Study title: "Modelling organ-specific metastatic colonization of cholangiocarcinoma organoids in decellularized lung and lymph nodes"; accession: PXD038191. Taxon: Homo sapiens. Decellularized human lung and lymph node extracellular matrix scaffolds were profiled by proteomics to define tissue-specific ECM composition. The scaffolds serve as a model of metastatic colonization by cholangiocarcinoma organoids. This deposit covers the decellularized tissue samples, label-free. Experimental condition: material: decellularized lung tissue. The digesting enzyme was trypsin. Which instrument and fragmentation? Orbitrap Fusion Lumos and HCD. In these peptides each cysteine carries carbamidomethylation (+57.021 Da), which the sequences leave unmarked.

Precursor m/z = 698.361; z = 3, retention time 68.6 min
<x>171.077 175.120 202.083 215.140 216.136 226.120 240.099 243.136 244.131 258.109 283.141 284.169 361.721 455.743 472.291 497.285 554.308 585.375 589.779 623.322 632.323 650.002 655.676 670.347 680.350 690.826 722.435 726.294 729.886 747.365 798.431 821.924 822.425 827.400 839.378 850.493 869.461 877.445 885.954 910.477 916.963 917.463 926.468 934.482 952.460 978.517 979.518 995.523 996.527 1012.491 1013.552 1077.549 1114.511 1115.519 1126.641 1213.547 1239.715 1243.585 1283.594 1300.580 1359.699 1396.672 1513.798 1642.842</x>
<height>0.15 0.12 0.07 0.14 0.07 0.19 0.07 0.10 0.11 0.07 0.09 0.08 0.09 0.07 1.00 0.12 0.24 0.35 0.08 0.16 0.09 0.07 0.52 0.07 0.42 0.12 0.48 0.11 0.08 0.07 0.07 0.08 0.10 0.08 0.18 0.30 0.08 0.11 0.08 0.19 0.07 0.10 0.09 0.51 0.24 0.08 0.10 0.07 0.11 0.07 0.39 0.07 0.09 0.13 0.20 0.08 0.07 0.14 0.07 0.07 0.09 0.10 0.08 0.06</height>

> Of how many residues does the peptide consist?
Residue count: 18.

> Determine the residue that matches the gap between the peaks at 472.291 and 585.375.
The observed gap, 113.084, agrees with the residue mass of leucine or isoleucine (L/I), 113.084.

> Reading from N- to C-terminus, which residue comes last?
Arginine (R).

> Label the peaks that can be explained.
y1 = 175.12; y4 = 472.29; y5 = 585.38; y6 = 722.44; y6^2 = 361.72; y7 = 850.49; y8 = 1013.55; y9 = 1126.64; y10 = 1239.72; y12 = 1513.80; y13 = 1642.84; y13^2 = 821.92; y14^2 = 885.95; y15^2 = 934.48; y15^3 = 623.32; y16^3 = 655.68; b3 = 226.12; b11 = 1243.59; y8-NH3 = 996.53; y14-NH3^2 = 877.45; int QE-H2O = 240.10; int QE = 258.11; int PPQENC = 726.29; y13^2 isotope = 822.43

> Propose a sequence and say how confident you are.
AGPPQENCLLYQHLPVTR
Match confidence: 0.99
Alternative assignments: none in contention